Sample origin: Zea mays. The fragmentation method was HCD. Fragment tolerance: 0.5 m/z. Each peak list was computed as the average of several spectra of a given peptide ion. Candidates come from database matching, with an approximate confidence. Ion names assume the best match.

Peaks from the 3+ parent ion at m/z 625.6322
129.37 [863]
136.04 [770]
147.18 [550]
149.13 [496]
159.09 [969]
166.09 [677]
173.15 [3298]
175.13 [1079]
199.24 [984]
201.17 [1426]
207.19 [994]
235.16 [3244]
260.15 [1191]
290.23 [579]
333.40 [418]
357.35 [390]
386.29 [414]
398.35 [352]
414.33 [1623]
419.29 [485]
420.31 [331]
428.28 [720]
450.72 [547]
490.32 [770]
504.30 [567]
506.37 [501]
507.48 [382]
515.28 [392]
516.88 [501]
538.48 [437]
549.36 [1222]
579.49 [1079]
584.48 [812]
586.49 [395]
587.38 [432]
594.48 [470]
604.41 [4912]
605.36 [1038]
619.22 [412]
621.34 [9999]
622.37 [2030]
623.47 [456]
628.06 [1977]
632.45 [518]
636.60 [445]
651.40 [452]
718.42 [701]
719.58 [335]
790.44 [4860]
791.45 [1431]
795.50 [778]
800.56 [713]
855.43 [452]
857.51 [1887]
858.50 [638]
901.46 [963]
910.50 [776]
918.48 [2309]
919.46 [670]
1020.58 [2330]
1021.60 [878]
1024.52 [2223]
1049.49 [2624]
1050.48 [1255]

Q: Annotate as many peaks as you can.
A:
147.18  y1
604.41  y5
800.56  y7
857.51  y8
1020.58  y9
579.49  y10++
628.06  y11++
235.16  b2
506.37  b4
621.34  b5
718.42  b6
855.43  b7
428.28  b7++
538.48  b9++
490.32  y4-NH3
207.19  a2
136.04  imm(Y)
159.09  imm(W)
605.36  y5 isotope
622.37  b5 isotope
719.58  b6 isotope
858.50  y8 isotope
1021.60  y9 isotope

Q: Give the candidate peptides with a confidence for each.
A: SFRDDPHYGPVPSSWK (prob. 0.99)

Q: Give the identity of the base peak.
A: The peak at m/z 621.34 is assigned to b5, which represents the first 5 residues (SFRDD), charge 1+.

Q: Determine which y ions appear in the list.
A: y1, y5, y7, y8, y9, y10 and y11.